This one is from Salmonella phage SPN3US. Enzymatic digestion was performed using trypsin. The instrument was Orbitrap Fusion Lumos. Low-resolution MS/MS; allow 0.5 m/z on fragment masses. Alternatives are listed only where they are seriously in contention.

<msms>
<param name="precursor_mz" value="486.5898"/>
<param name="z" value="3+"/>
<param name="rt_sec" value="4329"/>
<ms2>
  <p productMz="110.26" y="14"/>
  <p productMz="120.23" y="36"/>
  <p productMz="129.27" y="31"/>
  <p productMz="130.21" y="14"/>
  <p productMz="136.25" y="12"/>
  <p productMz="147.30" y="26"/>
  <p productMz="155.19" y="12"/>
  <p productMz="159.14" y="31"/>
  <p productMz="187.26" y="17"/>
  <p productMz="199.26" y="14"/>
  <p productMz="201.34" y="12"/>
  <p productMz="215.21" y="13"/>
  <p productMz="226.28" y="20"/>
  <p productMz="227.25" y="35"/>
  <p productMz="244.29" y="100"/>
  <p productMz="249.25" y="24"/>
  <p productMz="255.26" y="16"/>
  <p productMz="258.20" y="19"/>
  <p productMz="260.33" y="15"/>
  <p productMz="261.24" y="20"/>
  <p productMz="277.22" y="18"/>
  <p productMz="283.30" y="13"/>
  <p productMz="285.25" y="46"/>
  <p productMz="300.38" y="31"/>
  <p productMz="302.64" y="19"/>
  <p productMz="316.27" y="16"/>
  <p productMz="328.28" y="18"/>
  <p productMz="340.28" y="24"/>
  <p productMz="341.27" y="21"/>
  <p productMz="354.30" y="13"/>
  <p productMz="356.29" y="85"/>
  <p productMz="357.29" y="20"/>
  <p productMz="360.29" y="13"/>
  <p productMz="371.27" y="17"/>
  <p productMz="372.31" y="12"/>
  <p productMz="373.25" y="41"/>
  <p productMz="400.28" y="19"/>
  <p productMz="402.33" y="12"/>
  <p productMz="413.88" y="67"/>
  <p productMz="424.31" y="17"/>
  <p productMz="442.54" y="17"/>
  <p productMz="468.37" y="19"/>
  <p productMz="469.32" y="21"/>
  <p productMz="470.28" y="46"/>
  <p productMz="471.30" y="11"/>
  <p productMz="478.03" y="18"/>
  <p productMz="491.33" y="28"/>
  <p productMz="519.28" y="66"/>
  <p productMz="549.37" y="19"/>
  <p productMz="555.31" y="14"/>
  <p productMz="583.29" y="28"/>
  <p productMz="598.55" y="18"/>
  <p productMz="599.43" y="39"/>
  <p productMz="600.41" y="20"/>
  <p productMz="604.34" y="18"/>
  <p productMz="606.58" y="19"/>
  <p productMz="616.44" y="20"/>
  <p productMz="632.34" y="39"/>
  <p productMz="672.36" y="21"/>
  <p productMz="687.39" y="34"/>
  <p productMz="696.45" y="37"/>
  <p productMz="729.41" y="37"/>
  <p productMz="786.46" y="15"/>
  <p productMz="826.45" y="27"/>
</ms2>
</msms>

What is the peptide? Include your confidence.
FHAYIPGWEIPK
Reliability: confident, 99%
Not ruled out: nothing close

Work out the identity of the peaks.
m/z 244.29: y2
m/z 413.88: y7^2
m/z 519.28: b4
m/z 285.25: b2
m/z 470.28: y8^2
m/z 632.34: b5
m/z 729.41: y6 or b6
m/z 120.23: immonium F
m/z 159.14: immonium W
m/z 826.45: y7
m/z 340.28: y3-NH3
m/z 469.32: y4-NH3
m/z 672.36: y5
m/z 357.29: y3
m/z 468.37: y4-H2O
m/z 604.34: a5
m/z 260.33: b4^2
m/z 786.46: b7
m/z 136.25: immonium Y

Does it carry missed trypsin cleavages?
Zero.

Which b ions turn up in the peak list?
b2, b4, b5 and b7.